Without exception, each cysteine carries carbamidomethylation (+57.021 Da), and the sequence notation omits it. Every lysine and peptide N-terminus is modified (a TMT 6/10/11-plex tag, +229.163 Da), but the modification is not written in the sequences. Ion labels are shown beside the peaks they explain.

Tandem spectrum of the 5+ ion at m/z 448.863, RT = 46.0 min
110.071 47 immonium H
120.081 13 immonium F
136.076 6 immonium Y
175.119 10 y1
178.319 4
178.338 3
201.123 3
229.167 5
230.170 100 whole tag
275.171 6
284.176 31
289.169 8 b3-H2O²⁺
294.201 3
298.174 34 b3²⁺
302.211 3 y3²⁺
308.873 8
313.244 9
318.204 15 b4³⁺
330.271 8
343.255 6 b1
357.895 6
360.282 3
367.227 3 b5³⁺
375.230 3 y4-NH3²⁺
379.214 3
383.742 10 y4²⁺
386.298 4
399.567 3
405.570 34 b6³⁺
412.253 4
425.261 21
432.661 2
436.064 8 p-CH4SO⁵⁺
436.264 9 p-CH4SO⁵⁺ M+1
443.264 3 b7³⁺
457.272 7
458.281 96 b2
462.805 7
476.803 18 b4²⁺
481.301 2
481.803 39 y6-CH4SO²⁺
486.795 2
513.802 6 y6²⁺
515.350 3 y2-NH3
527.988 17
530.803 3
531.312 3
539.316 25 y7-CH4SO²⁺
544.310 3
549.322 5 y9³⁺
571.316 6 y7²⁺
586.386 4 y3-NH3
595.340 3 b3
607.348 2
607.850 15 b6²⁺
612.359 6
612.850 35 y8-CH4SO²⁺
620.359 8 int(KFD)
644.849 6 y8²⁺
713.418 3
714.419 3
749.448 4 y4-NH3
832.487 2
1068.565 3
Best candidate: LDHKFDLM[Oxidation]YAKR
Posterior probability: 0.99
Calculated monoisotopic mass: 2239.2756 Da
Explained intensity: 76%
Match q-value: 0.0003
Stretches of unproven order: A10-K11

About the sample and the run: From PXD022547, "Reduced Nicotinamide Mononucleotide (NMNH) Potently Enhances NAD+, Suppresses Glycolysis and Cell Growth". Species: Homo sapiens. Enzyme: trypsin. MS2 spectra: HCD, acquired on Orbitrap Fusion Lumos.